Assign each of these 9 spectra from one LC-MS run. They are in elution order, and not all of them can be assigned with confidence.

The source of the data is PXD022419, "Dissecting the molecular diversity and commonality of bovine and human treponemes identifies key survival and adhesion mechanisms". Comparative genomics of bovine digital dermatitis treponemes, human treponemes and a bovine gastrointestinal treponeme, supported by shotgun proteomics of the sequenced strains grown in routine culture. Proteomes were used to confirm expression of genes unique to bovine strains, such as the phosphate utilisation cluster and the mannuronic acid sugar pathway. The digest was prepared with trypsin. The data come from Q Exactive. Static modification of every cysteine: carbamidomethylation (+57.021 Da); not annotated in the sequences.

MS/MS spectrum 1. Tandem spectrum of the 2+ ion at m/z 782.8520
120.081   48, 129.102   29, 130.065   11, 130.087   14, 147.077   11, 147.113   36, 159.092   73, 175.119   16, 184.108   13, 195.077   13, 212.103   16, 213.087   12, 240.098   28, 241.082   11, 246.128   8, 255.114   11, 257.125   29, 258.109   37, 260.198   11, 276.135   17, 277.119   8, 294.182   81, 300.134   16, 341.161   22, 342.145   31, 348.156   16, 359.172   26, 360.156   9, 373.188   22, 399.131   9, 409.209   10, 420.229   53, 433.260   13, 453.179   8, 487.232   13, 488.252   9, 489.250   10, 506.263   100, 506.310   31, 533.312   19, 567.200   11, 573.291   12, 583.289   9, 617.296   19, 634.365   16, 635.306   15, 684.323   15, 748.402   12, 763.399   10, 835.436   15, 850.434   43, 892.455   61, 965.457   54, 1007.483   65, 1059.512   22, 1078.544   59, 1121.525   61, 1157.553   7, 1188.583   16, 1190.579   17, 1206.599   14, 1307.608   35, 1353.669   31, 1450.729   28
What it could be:
  EQWNDGSNTLCIK [90%]
PTMs: only the fixed ones; Chemical formula: C65H101N19O24S; Calculated mass: 1563.6988 Da; Explained intensity: 37%; Measured neutral mass: 1563.689 Da
Matched peaks:
120.081   48 (?), 129.102   29 (y1-H2O), 130.065   11 (?), 130.087   14 (y1-NH3), 147.077   11 (?), 147.113   36 (y1), 159.092   73 (immonium W), 175.119   16 (?), 184.108   13 (?), 195.077   13 (?), 212.103   16 (?), 213.087   12 (?), 240.098   28 (b2-H2O), 241.082   11 (b2-NH3), 246.128   8 (?), 255.114   11 (?), 257.125   29 (?), 258.109   37 (b2), 260.198   11 (y2), 276.135   17 (?), 277.119   8 (?), 294.182   81 (?), 300.134   16 (?), 341.161   22 (?), 342.145   31 (?), 348.156   16 (?), 359.172   26 (?), 360.156   9 (?), 373.188   22 (?), 399.131   9 (?), 409.209   10 (?), 420.229   53 (y3), 433.260   13 (?), 453.179   8 (?), 487.232   13 (?), 488.252   9 (internal TLCI), 489.250   10 (?), 506.263   100 (?), 506.310   31 (?), 533.312   19 (y4), 567.200   11 (?), 573.291   12 (?), 583.289   9 (?), 617.296   19 (?), 634.365   16 (y5), 635.306   15 (?), 684.323   15 (?), 748.402   12 (y6), 763.399   10 (?), 835.436   15 (y7), 850.434   43 (?), 892.455   61 (y8), 965.457   54 (?), 1007.483   65 (y9), 1059.512   22 (?), 1078.544   59 (?), 1121.525   61 (y10), 1157.553   7 (?), 1188.583   16 (?), 1190.579   17 (?), 1206.599   14 (?), 1307.608   35 (y11), 1353.669   31 (?), 1450.729   28 (?)

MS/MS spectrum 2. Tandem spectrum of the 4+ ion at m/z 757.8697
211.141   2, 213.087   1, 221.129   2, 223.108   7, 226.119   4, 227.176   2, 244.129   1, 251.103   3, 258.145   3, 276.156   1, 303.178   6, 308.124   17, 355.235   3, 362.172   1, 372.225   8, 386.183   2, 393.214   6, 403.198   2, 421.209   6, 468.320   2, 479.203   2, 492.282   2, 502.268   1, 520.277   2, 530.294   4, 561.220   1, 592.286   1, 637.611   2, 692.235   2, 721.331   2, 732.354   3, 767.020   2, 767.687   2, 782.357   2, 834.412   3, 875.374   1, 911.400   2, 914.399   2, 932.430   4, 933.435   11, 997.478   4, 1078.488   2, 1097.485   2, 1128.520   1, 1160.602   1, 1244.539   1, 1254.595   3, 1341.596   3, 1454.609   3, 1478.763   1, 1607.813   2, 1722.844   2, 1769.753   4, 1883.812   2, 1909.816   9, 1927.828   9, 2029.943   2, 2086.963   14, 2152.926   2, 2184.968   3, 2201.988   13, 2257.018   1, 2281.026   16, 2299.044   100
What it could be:
  SYGLVPLPN[Deamidated]GCFDESGRPVHISDGTPQK [95%]
PTMs: deamidation on N9; Chemical formula: C132H202N36O44S; Calculated mass: 3027.4396 Da; Explained intensity: 69%; Measured neutral mass: 3027.450 Da
Matched peaks:
211.141   2 (?), 213.087   1 (internal PN[Deamidated]), 221.129   2 (?), 223.108   7 (a2), 226.119   4 (internal PQ), 227.176   2 (?), 244.129   1 (?), 251.103   3 (b2), 258.145   3 (y2-NH3), 276.156   1 (?), 303.178   6 (?), 308.124   17 (b3), 355.235   3 (?), 362.172   1 (?), 372.225   8 (y3), 386.183   2 (?), 393.214   6 (a4), 403.198   2 (b4-H2O), 421.209   6 (b4), 468.320   2 (?), 479.203   2 (?), 492.282   2 (a5), 502.268   1 (b5-H2O), 520.277   2 (b5), 530.294   4 (y5), 561.220   1 (?), 592.286   1 (?), 637.611   2 (?), 692.235   2 (internal PN[Deamidated]GCFD), 721.331   2 (?), 732.354   3 (y7), 767.020   2 (y21+++), 767.687   2 (?), 782.357   2 (?), 834.412   3 (?), 875.374   1 (?), 911.400   2 (?), 914.399   2 (?), 932.430   4 (?), 933.435   11 (?), 997.478   4 (?), 1078.488   2 (?), 1097.485   2 (?), 1128.520   1 (?), 1160.602   1 (y11-H2O), 1244.539   1 (?), 1254.595   3 (?), 1341.596   3 (?), 1454.609   3 (?), 1478.763   1 (y14), 1607.813   2 (y15), 1722.844   2 (y16), 1769.753   4 (?), 1883.812   2 (?), 1909.816   9 (?), 1927.828   9 (?), 2029.943   2 (y18), 2086.963   14 (y19), 2152.926   2 (?), 2184.968   3 (y20-NH3), 2201.988   13 (y20), 2257.018   1 (?), 2281.026   16 (y21-H2O), 2299.044   100 (y21)

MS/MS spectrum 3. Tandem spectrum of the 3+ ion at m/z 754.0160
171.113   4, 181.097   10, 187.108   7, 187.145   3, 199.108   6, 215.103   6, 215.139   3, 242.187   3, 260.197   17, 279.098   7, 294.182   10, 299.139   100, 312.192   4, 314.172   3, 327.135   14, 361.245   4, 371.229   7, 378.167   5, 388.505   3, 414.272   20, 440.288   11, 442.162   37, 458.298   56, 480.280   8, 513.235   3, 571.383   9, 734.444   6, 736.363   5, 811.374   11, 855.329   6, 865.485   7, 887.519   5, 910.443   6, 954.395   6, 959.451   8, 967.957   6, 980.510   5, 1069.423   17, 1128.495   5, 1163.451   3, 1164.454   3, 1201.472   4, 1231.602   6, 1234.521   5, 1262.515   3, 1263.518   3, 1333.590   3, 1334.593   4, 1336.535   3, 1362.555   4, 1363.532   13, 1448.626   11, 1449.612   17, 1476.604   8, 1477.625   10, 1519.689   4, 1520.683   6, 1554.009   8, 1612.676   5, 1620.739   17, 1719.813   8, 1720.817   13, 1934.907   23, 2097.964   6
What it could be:
  YYDVVTCQTQDMYLPTLK plus a sodium ion in place of a proton (+21.982 Da), site not determined [90%]
Measured neutral mass: 2259.026 Da
Matched peaks:
171.113   4 (internal PT-CO), 181.097   10 (internal PT-H2O), 187.108   7 (internal DV-CO), 187.145   3 (internal TL-CO), 199.108   6 (internal PT), 215.103   6 (internal DV), 215.139   3 (internal TL), 242.187   3 (y2-H2O), 260.197   17 (y2), 279.098   7 (internal YD), 294.182   10 (internal LPT-H2O), 299.139   100 (a2), 312.192   4 (internal LPT), 314.172   3 (internal DVV), 327.135   14 (b2), 361.245   4 (y3), 371.229   7 (?), 378.167   5 (internal YDV), 388.505   3 (?), 414.272   20 (?), 440.288   11 (y4-H2O), 442.162   37 (b3), 458.298   56 (y4), 480.280   8 (?), 513.235   3 (?), 571.383   9 (y5), 734.444   6 (y6), 736.363   5 (?), 811.374   11 (?), 855.329   6 (?), 865.485   7 (y7), 887.519   5 (?), 910.443   6 (?), 954.395   6 (?), 959.451   8 (?), 967.957   6 (?), 980.510   5 (?), 1069.423   17 (?), 1128.495   5 (?), 1163.451   3 (?), 1164.454   3 (?), 1201.472   4 (?), 1231.602   6 (y10), 1234.521   5 (?), 1262.515   3 (?), 1263.518   3 (?), 1333.590   3 (?), 1334.593   4 (?), 1336.535   3 (?), 1362.555   4 (?), 1363.532   13 (?), 1448.626   11 (?), 1449.612   17 (?), 1476.604   8 (?), 1477.625   10 (?), 1519.689   4 (y12), 1520.683   6 (y12 iso1), 1554.009   8 (?), 1612.676   5 (?), 1620.739   17 (y13), 1719.813   8 (y14), 1720.817   13 (y14 iso1), 1934.907   23 (?), 2097.964   6 (?)

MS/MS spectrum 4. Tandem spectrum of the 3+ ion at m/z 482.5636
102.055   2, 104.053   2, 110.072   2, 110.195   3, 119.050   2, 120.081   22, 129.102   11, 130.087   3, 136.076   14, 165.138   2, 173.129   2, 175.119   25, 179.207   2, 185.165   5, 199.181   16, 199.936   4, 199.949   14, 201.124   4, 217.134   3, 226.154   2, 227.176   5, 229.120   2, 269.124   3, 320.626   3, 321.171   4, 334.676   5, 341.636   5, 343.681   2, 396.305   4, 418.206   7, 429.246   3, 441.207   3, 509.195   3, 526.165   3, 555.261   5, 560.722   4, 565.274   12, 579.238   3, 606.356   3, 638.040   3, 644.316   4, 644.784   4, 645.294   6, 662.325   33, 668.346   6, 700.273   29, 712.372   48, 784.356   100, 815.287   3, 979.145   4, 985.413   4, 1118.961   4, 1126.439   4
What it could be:
  ILVTGFDPFGGER with a calcium ion in place of two protons (+37.947 Da) (unlocalised) [90%]
Measured neutral mass: 1444.669 Da
Matched peaks:
102.055   2 (immonium E), 104.053   2 (?), 110.072   2 (?), 110.195   3 (?), 119.050   2 (?), 120.081   22 (immonium F), 129.102   11 (?), 130.087   3 (?), 136.076   14 (?), 165.138   2 (?), 173.129   2 (internal VT-CO), 175.119   25 (y1), 179.207   2 (?), 185.165   5 (?), 199.181   16 (a2), 199.936   4 (?), 199.949   14 (?), 201.124   4 (internal VT), 217.134   3 (?), 226.154   2 (?), 227.176   5 (b2), 229.120   2 (?), 269.124   3 (?), 320.626   3 (?), 321.171   4 (?), 334.676   5 (?), 341.636   5 (?), 343.681   2 (?), 396.305   4 (?), 418.206   7 (y4), 429.246   3 (?), 441.207   3 (?), 509.195   3 (?), 526.165   3 (?), 555.261   5 (?), 560.722   4 (y10++), 565.274   12 (y5), 579.238   3 (?), 606.356   3 (?), 638.040   3 (?), 644.316   4 (y6-H2O), 644.784   4 (?), 645.294   6 (y6-NH3), 662.325   33 (y6), 668.346   6 (?), 700.273   29 (?), 712.372   48 (?), 784.356   100 (b7), 815.287   3 (?), 979.145   4 (?), 985.413   4 (?), 1118.961   4 (?), 1126.439   4 (?)

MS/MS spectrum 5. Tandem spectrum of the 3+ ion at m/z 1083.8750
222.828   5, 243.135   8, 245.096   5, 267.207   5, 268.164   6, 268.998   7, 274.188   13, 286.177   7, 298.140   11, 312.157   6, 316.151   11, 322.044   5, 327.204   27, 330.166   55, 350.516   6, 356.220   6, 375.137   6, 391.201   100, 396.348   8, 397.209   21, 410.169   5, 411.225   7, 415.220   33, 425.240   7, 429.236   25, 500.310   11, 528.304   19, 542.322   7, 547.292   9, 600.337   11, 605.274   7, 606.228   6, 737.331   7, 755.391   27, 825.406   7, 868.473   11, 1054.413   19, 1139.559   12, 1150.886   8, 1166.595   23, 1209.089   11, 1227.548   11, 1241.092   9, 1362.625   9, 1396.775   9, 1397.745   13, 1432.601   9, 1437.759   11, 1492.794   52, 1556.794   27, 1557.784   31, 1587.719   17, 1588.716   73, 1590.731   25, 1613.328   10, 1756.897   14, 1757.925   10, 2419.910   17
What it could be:
  VVSEILESNGSSSMATVCGGTLSLLHAGVPM[Oxidation]K picked at isotope +2 [75%]
  VVSEILESN[Deamidated]GSSSMATVCGGTLSLLHAGVPM[Oxidation]K picked at isotope +1 [15%]
Measured neutral mass: 3248.603 Da (M+2 peak)
Matched peaks (top candidate):
222.828   5 (?), 243.135   8 (?), 245.096   5 (?), 267.207   5 (?), 268.164   6 (b3-H2O), 268.998   7 (?), 274.188   13 (?), 286.177   7 (b3), 298.140   11 (internal VSE-H2O), 312.157   6 (internal SEI-H2O), 316.151   11 (internal VSE), 322.044   5 (?), 327.204   27 (y3-CH4SO), 330.166   55 (internal SEI), 350.516   6 (?), 356.220   6 (internal EIL), 375.137   6 (?), 391.201   100 (y3), 396.348   8 (?), 397.209   21 (b4-H2O), 410.169   5 (?), 411.225   7 (?), 415.220   33 (b4), 425.240   7 (?), 429.236   25 (internal VSEI), 500.310   11 (a5), 528.304   19 (b5), 542.322   7 (?), 547.292   9 (y5), 600.337   11 (?), 605.274   7 (?), 606.228   6 (?), 737.331   7 (?), 755.391   27 (y7), 825.406   7 (?), 868.473   11 (y8), 1054.413   19 (?), 1139.559   12 (?), 1150.886   8 (?), 1166.595   23 (?), 1209.089   11 (?), 1227.548   11 (?), 1241.092   9 (?), 1362.625   9 (?), 1396.775   9 (y14), 1397.745   13 (?), 1432.601   9 (?), 1437.759   11 (?), 1492.794   52 (y15-CH4SO), 1556.794   27 (y15), 1557.784   31 (y15 iso1), 1587.719   17 (?), 1588.716   73 (?), 1590.731   25 (?), 1613.328   10 (?), 1756.897   14 (y17), 1757.925   10 (?), 2419.910   17 (?)

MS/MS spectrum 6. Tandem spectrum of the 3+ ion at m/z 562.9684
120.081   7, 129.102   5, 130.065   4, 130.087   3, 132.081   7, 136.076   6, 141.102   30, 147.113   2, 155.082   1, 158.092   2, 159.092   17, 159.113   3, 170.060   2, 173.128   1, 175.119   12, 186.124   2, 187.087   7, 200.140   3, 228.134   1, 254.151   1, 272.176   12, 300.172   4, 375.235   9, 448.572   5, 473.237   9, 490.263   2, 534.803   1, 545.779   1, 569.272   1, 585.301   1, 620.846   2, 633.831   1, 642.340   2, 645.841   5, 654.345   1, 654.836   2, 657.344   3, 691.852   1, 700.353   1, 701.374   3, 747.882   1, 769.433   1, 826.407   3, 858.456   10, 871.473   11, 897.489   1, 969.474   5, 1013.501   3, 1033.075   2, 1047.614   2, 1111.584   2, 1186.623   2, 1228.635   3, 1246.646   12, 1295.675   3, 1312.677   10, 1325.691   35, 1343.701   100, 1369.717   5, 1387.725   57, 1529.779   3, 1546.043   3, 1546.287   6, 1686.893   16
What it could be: no confident match
Measured neutral mass: 1685.883 Da

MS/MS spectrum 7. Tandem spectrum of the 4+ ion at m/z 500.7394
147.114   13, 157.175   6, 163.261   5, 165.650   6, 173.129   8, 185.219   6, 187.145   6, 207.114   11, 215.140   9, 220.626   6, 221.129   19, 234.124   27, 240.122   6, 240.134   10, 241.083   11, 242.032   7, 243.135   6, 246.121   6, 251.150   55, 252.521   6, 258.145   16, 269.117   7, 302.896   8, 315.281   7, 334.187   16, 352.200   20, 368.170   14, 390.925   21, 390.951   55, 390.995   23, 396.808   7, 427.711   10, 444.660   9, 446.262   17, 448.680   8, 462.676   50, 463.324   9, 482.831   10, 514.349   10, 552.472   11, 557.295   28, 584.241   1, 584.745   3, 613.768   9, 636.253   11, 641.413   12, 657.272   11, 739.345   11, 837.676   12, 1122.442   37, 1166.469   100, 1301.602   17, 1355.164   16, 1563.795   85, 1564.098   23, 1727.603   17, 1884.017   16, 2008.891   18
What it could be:
  LHTFEEEIEFIQGLEK with a calcium ion in place of two protons (+37.947 Da); the site is not settled [40%]
Measured neutral mass: 1998.928 Da
Matched peaks:
147.114   13 (y1), 157.175   6 (?), 163.261   5 (?), 165.650   6 (?), 173.129   8 (?), 185.219   6 (?), 187.145   6 (?), 207.114   11 (?), 215.140   9 (?), 220.626   6 (?), 221.129   19 (?), 234.124   27 (?), 240.122   6 (?), 240.134   10 (?), 241.083   11 (?), 242.032   7 (?), 243.135   6 (?), 246.121   6 (?), 251.150   55 (b2), 252.521   6 (?), 258.145   16 (y2-H2O), 269.117   7 (?), 302.896   8 (?), 315.281   7 (?), 334.187   16 (b3-H2O), 352.200   20 (b3), 368.170   14 (?), 390.925   21 (?), 390.951   55 (?), 390.995   23 (?), 396.808   7 (?), 427.711   10 (?), 444.660   9 (?), 446.262   17 (y4), 448.680   8 (?), 462.676   50 (b7++), 463.324   9 (?), 482.831   10 (?), 514.349   10 (?), 552.472   11 (?), 557.295   28 (y5-NH3), 584.241   1 (?), 584.745   3 (?), 613.768   9 (?), 636.253   11 (?), 641.413   12 (?), 657.272   11 (b10++), 739.345   11 (?), 837.676   12 (?), 1122.442   37 (?), 1166.469   100 (b9), 1301.602   17 (?), 1355.164   16 (?), 1563.795   85 (?), 1564.098   23 (?), 1727.603   17 (?), 1884.017   16 (?), 2008.891   18 (?)

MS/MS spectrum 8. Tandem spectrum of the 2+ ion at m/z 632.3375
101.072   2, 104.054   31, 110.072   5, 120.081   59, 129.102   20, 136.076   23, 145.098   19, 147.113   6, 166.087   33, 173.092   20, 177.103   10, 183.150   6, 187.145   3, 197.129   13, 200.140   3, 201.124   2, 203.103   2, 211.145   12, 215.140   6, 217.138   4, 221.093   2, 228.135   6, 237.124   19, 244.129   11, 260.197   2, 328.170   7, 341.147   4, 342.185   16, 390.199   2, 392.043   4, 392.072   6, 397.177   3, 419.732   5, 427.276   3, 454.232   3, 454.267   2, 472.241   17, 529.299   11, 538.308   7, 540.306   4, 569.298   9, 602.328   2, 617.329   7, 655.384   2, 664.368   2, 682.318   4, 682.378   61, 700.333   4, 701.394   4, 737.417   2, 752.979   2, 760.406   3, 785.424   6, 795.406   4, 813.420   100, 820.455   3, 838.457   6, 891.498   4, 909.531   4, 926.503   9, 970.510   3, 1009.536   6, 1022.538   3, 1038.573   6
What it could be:
  KDDLPLMITAF [99%]
PTMs: none; Chemical formula: C58H94N12O17S; Calculated mass: 1262.6581 Da; Explained intensity: 70%; Measured neutral mass: 1262.660 Da
Matched peaks:
101.072   2 (?), 104.054   31 (immonium M), 110.072   5 (?), 120.081   59 (immonium F), 129.102   20 (?), 136.076   23 (?), 145.098   19 (internal TA-CO), 147.113   6 (?), 166.087   33 (y1), 173.092   20 (internal TA), 177.103   10 (?), 183.150   6 (internal LP-CO), 187.145   3 (internal IT-CO), 197.129   13 (internal IT-H2O), 200.140   3 (?), 201.124   2 (?), 203.103   2 (?), 211.145   12 (internal LP), 215.140   6 (internal IT), 217.138   4 (?), 221.093   2 (?), 228.135   6 (?), 237.124   19 (y2), 244.129   11 (b2), 260.197   2 (?), 328.170   7 (?), 341.147   4 (b3-H2O), 342.185   16 (internal PLM), 390.199   2 (?), 392.043   4 (?), 392.072   6 (?), 397.177   3 (?), 419.732   5 (?), 427.276   3 (?), 454.232   3 (b4-H2O), 454.267   2 (?), 472.241   17 (b4), 529.299   11 (?), 538.308   7 (?), 540.306   4 (?), 569.298   9 (b5), 602.328   2 (?), 617.329   7 (?), 655.384   2 (?), 664.368   2 (b6-H2O), 682.318   4 (?), 682.378   61 (b6), 700.333   4 (?), 701.394   4 (?), 737.417   2 (?), 752.979   2 (?), 760.406   3 (?), 785.424   6 (a7), 795.406   4 (b7-H2O), 813.420   100 (b7), 820.455   3 (?), 838.457   6 (?), 891.498   4 (?), 909.531   4 (?), 926.503   9 (b8), 970.510   3 (?), 1009.536   6 (b9-H2O), 1022.538   3 (?), 1038.573   6 (?)

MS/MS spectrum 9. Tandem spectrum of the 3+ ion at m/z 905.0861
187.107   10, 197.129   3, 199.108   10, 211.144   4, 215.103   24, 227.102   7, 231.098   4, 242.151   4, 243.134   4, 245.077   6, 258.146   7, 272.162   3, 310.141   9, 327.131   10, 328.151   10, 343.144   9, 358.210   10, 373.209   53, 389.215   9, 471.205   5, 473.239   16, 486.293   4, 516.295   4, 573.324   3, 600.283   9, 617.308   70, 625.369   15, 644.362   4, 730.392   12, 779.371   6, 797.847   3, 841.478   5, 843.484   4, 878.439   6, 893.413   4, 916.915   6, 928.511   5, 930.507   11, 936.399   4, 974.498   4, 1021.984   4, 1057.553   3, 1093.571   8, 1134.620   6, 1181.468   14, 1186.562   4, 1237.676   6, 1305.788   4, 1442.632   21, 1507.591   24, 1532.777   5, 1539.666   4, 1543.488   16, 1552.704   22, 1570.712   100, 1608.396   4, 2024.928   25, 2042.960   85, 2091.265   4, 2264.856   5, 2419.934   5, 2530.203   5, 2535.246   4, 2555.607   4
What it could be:
  VDEPTEPLFDPNDLYSLLPMNQK + a calcium ion in place of two protons (+37.947 Da) (site open) [90%]
Measured neutral mass: 2712.236 Da
Matched peaks:
187.107   10 (a2), 197.129   3 (?), 199.108   10 (internal PT), 211.144   4 (internal PL), 215.103   24 (b2), 227.102   7 (internal EP), 231.098   4 (internal TE), 242.151   4 (?), 243.134   4 (?), 245.077   6 (internal DE), 258.146   7 (y2-NH3), 272.162   3 (?), 310.141   9 (internal EPT-H2O), 327.131   10 (internal PND), 328.151   10 (internal EPT), 343.144   9 (internal PMN), 358.210   10 (internal PLF), 373.209   53 (?), 389.215   9 (y3), 471.205   5 (internal PMNQ), 473.239   16 (?), 486.293   4 (?), 516.295   4 (?), 573.324   3 (?), 600.283   9 (y5-NH3), 617.308   70 (y5), 625.369   15 (?), 644.362   4 (?), 730.392   12 (y6), 779.371   6 (?), 797.847   3 (?), 841.478   5 (?), 843.484   4 (y7), 878.439   6 (?), 893.413   4 (?), 916.915   6 (y15++), 928.511   5 (?), 930.507   11 (y8), 936.399   4 (?), 974.498   4 (?), 1021.984   4 (y17++), 1057.553   3 (?), 1093.571   8 (y9), 1134.620   6 (?), 1181.468   14 (b10), 1186.562   4 (?), 1237.676   6 (?), 1305.788   4 (?), 1442.632   21 (?), 1507.591   24 (b13), 1532.777   5 (y13), 1539.666   4 (?), 1543.488   16 (?), 1552.704   22 (?), 1570.712   100 (?), 1608.396   4 (?), 2024.928   25 (?), 2042.960   85 (y17), 2091.265   4 (?), 2264.856   5 (?), 2419.934   5 (?), 2530.203   5 (?), 2535.246   4 (?), 2555.607   4 (?)